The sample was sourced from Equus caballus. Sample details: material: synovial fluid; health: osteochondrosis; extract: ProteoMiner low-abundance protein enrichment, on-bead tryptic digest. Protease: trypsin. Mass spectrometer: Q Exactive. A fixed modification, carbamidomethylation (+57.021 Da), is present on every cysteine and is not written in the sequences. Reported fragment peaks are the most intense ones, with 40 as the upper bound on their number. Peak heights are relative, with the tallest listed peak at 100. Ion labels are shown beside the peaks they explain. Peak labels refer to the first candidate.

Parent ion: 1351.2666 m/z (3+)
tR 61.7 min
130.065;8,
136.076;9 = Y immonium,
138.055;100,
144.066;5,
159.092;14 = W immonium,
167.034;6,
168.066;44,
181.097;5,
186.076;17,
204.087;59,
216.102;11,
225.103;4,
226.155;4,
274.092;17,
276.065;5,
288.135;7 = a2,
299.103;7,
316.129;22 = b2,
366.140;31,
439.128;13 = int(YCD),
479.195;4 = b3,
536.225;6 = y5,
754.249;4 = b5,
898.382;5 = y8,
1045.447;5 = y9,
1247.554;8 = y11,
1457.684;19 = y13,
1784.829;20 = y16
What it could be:
  WEYCDISACSALDVAGPKEDPTEPLTTFSQFGSCGR: highly likely
Intensity explained: 30%
Bond coverage: 9 of 35
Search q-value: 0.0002
Protein: Factor VII-activating protease (HABP2, A0A5F5PJC3)
Position in protein: 227-262
Organism: Equus caballus
Measured neutral mass: 4050.778 Da